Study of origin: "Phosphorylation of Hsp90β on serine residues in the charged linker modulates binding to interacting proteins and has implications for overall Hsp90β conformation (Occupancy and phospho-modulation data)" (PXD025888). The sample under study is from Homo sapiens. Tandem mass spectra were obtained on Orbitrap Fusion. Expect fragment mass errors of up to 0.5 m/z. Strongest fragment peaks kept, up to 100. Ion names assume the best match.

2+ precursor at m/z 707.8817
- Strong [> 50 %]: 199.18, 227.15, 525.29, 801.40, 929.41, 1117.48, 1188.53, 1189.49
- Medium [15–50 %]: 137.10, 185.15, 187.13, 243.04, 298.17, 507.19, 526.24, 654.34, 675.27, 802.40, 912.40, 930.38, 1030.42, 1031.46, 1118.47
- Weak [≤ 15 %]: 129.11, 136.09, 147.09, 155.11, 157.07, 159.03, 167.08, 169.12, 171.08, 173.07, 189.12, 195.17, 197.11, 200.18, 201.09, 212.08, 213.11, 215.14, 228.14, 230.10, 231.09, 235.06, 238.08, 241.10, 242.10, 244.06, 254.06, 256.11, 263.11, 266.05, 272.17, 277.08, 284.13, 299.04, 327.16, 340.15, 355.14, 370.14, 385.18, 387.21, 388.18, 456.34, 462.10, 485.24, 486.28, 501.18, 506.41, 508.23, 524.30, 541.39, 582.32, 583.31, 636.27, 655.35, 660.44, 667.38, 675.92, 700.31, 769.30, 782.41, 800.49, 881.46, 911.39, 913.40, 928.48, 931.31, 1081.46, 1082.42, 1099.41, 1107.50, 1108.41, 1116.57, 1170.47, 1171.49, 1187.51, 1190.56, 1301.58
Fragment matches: 185.15 y1+, 256.11 y2+, 327.16 y3+, 525.29 y5+, 654.34 y6+, 801.40 y7+, 929.41 y8+, 1030.42 y9+, 1117.48 y10+, 1188.53 y11+, 1301.58 y12+, 227.15 b2+, 298.17 b3+, 385.18 b4+, 486.28 b5+, 167.08 y1-H2O+, 238.08 y2-H2O+, 636.27 y6-H2O+, 911.39 y8-H2O+, 912.40 y8-NH3+, 456.34 y8-H2O++, 1099.41 y10-H2O+, 199.18 a2+, 526.24 y5+ 13C, 655.35 y6+ 13C, 802.40 y7+ 13C, 913.40 y8-NH3+ 13C, 930.38 y8+ 13C, 1031.46 y9+ 13C, 1118.47 y10+ 13C, 1189.49 y11+ 13C
Suggested sequence: ILASTQFEPTAAR[Label:13C(6)15N(4)]
Match probability: 0.99
Mods: a heavy SILAC label on R13
Chemical formula: C56[13C]6H101N13[15N]4O20
Calculated monoisotopic mass: 1413.7491 Da
Matched intensity: 64%
Bonds covered: 11 of 12
Species: Homo sapiens
Neutral mass: 1413.749 Da
Order not fixed by the main ion series: P9-T10